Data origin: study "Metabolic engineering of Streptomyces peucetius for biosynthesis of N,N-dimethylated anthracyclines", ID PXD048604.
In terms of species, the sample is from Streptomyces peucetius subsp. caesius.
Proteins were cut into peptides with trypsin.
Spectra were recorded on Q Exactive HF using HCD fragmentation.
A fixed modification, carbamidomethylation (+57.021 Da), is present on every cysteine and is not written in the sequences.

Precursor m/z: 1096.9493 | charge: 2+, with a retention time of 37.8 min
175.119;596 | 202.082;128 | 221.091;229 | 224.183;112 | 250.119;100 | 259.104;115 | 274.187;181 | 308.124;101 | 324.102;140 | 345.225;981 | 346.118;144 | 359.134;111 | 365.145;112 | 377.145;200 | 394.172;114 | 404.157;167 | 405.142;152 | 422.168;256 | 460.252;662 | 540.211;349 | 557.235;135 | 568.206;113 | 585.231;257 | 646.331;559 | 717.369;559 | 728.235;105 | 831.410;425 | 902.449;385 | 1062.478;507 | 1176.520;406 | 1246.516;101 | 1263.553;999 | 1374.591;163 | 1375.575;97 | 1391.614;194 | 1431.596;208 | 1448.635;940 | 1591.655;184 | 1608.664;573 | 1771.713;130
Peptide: YGSNYCGQSNCANAWDAVR [99%]
Molecular formula: C90H129N29O32S2 | Calculated monoisotopic mass: 2191.8800 Da | Precursor error: +1.9 ppm | Bond coverage: 17 of 18 | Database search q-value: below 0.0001 | Precursor neutral mass: 2191.884 Da
Matched peaks:
1263.553,y11+
345.225,y3+
1448.635,y13+
460.252,y4+
175.119,y1+
1608.664,y14+
717.369,y6+
646.331,y5+
1062.478,y9+
831.410,y7+
1176.520,y10+
902.449,y8+
585.231,b5+
422.168,b4+
221.091,b2+
1431.596,y13-NH3+
1391.614,y12+
274.187,y2+
404.157,b4-H2O+
1374.591,y12-NH3+
405.142,b4-NH3+
346.118,CGQ internal
324.102,YC internal
557.235,a5+
1771.713,y15+
202.082,SN internal
259.104,GSN internal
394.172,a4+
568.206,b5-NH3+
365.145,SNY internal
728.235,b6-NH3+
308.124,b3+
1246.516,y11-NH3+